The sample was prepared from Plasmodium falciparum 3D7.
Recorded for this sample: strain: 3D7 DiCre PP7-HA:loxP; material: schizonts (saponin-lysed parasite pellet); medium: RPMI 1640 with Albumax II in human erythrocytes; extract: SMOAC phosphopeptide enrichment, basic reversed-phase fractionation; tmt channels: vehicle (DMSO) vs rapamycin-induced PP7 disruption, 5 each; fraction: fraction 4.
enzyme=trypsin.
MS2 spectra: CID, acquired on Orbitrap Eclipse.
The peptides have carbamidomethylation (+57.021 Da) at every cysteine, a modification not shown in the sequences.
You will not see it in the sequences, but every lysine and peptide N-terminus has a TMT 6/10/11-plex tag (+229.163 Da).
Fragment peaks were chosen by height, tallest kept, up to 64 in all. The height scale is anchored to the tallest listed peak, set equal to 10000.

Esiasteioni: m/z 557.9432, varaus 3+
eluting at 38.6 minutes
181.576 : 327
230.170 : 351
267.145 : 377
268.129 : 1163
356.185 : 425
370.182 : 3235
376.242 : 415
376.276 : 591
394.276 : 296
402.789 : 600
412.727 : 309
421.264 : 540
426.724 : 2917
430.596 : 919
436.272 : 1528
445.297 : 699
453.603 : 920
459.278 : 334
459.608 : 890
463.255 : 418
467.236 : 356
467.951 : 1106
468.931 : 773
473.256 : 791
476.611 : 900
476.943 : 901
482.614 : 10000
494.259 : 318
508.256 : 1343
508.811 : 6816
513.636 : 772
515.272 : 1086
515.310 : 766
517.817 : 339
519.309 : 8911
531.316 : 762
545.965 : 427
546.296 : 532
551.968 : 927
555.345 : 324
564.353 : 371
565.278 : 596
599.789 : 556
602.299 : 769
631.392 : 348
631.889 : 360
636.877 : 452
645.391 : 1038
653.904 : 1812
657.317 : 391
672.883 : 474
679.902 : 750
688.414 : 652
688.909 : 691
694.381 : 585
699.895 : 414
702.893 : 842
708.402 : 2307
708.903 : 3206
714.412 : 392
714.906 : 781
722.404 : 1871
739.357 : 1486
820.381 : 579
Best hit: NEEHLYNS[Phospho]K
Match probability: 0.99
Modifications: phosphorylation on S8
Calculated mass: 1670.8071 Da
Error: +0.4 ppm
Intensity explained: 21%
Bond coverage: 7 of 8
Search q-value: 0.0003
From protein: Basal complex transmembrane protein 1 (PF3D7_0611600, C6KSW1)
Species: Plasmodium falciparum
Observed mass: 1670.808 Da
Stretches of unproven order: N1-E2
Fragment assignments:
181.576 : 327 "n/a"
230.170 : 351 "tag ion"
267.145 : 377 "n/a"
268.129 : 1163 "n/a"
356.185 : 425 "n/a"
370.182 : 3235 "b4++"
376.242 : 415 "n/a"
376.276 : 591 "y1"
394.276 : 296 "n/a"
402.789 : 600 "n/a"
412.727 : 309 "n/a"
421.264 : 540 "n/a"
426.724 : 2917 "b5++"
430.596 : 919 "n/a"
436.272 : 1528 "n/a"
445.297 : 699 "y2-H3PO4"
453.603 : 920 "n/a"
459.278 : 334 "n/a"
459.608 : 890 "n/a"
463.255 : 418 "n/a"
467.236 : 356 "y5++"
467.951 : 1106 "n/a"
468.931 : 773 "n/a"
473.256 : 791 "b2"
476.611 : 900 "n/a"
476.943 : 901 "n/a"
482.614 : 10000 "n/a"
494.259 : 318 "n/a"
508.256 : 1343 "b6++"
508.811 : 6816 "n/a"
513.636 : 772 "n/a"
515.272 : 1086 "n/a"
515.310 : 766 "n/a"
517.817 : 339 "n/a"
519.309 : 8911 "n/a"
531.316 : 762 "n/a"
545.965 : 427 "n/a"
546.296 : 532 "n/a"
551.968 : 927 "n/a"
555.345 : 324 "n/a"
564.353 : 371 "n/a"
565.278 : 596 "b7++"
599.789 : 556 "b8-H3PO4++"
602.299 : 769 "b3"
631.392 : 348 "n/a"
631.889 : 360 "n/a"
636.877 : 452 "n/a"
645.391 : 1038 "n/a"
653.904 : 1812 "n/a"
657.317 : 391 "y3"
672.883 : 474 "n/a"
679.902 : 750 "n/a"
688.414 : 652 "n/a"
688.909 : 691 "n/a"
694.381 : 585 "n/a"
699.895 : 414 "n/a"
702.893 : 842 "n/a"
708.402 : 2307 "n/a"
708.903 : 3206 "n/a"
714.412 : 392 "n/a"
714.906 : 781 "n/a"
722.404 : 1871 "y4-H3PO4"
739.357 : 1486 "b4"
820.381 : 579 "y4"